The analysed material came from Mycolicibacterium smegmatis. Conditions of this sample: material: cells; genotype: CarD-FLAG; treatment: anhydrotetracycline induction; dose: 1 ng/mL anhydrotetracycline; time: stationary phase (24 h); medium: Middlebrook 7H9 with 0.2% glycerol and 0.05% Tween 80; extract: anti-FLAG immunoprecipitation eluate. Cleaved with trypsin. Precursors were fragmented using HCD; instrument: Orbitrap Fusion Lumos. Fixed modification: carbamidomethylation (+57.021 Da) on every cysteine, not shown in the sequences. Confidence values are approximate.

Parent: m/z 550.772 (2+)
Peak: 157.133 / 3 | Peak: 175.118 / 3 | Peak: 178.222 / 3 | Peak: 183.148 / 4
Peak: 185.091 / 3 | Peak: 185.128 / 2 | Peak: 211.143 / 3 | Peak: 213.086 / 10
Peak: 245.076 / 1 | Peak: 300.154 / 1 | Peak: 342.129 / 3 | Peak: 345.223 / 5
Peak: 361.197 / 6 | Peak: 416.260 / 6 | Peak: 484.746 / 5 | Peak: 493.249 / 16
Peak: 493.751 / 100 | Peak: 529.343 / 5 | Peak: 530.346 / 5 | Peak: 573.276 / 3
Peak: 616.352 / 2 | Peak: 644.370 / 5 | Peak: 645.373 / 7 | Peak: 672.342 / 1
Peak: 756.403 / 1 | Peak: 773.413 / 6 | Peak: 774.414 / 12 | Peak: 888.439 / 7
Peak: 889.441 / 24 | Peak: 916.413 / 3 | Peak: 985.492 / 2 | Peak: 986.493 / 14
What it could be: {"IADEVPDWR": "90%"}
PTMs: none
Chemical formula: C49H73N13O16
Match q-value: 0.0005
Protein: 2Fe-2S iron-sulfur cluster binding domain protein (MSMEG_1885, A0QTL3)
Observed mass: 1099.529 Da
Residues whose order the peaks leave open: I1-A2, P6-D7
Peak identities: y1 +R 175.118, y2 +W 361.197, y4 +PD 573.276, y5 +V 672.342, y7 +DE 916.413, b2 +IA 185.128, b3 +D 300.154, a2 157.133
Probable second peptide in the scan: IPDEDLAGLR (2+, m/z 549.79): b2 211.143, y3 345.223, y4 416.260, y5 529.343, y6 644.370, y7 773.413, y8 888.439, y9 985.492